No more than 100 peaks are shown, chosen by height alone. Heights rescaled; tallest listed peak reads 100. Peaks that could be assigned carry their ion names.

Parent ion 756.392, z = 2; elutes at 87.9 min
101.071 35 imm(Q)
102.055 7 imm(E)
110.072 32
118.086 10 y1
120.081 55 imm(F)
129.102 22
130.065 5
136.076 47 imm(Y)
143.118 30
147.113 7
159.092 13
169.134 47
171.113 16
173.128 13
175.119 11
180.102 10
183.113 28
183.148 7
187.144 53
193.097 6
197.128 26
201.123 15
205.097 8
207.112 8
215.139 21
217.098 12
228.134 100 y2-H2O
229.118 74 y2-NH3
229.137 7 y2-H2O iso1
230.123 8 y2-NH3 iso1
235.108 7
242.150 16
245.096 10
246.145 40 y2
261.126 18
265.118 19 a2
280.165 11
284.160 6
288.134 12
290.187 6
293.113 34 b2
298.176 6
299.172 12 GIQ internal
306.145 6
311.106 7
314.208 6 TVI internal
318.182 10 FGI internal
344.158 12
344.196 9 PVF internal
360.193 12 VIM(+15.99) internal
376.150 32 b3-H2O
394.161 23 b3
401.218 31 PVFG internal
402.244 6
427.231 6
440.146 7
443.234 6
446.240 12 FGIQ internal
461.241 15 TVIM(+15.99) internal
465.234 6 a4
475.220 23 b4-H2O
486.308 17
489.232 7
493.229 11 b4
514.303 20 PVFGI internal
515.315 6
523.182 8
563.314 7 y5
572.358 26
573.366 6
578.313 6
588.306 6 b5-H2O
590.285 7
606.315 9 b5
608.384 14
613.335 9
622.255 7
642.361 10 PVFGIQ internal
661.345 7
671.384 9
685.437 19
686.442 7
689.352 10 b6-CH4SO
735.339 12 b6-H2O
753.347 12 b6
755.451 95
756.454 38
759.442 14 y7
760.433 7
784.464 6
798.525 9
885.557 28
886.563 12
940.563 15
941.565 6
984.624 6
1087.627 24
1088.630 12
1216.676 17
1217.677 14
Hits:
  YETVIM(+15.99)PVFGIQV | 0.99
Modified residues: oxidation on M6
Explained intensity: 43%
Bond coverage: 8 of 12
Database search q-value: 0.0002
Protein match: FACT complex subunit spt16 (dre4, Q8IRG6)
Species: Drosophila melanogaster
Neutral mass: 1510.769 Da
Stretches of unproven order: Y1-E2, P7-V8, F9-I11

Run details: Organism of origin: Drosophila melanogaster. Enzymatic digestion was performed using trypsin. Instrument: Q Exactive, HCD.